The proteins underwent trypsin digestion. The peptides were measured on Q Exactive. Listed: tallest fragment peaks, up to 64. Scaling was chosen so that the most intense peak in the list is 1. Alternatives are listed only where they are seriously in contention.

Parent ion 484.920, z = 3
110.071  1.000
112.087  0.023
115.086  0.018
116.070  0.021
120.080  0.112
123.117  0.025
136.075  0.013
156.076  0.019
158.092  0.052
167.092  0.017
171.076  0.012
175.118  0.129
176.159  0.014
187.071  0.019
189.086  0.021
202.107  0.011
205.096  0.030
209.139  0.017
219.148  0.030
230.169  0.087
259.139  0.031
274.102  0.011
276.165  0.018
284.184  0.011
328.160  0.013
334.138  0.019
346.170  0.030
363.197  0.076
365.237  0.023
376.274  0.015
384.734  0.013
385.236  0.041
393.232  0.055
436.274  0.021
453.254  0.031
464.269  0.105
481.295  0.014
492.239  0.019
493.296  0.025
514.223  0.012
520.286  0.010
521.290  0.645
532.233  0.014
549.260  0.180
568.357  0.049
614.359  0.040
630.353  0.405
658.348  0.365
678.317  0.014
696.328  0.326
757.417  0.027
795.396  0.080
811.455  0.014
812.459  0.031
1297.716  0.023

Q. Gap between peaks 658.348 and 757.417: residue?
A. Delta = 99.069; match: valine (V) (residue mass 99.068).

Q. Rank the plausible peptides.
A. {"[+229.1629]-YAGHVFGESTR": "near certain"}

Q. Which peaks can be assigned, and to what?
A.
- 175.118: y1 +R
- 276.165: y2 +T
- 363.197: y3 +S
- 492.239: y4 +E
- 549.260: y5 +G
- 696.328: y6 +F
- 795.396: y7 +V
- 393.232: b1 +[+229.1629]-Y
- 464.269: b2 +A
- 521.290: b3 +G
- 658.348: b4 +H
- 757.417: b5 +V
- 158.092: y1-NH3
- 259.139: y2-NH3
- 346.170: y3-NH3
- 532.233: y5-NH3
- 678.317: y6-H2O
- 365.237: a1
- 436.274: a2
- 493.296: a3
- 630.353: a4
- 171.076: internal-ST-H2O
- 187.071: internal-GE
- 189.086: internal-ST
- 205.096: internal-FG
- 274.102: internal-GES
- 334.138: internal-FGE
- 110.071: imm H
- 112.087: imm R-NH3
- 120.080: imm F
- 136.075: imm Y
- 230.169: tag ion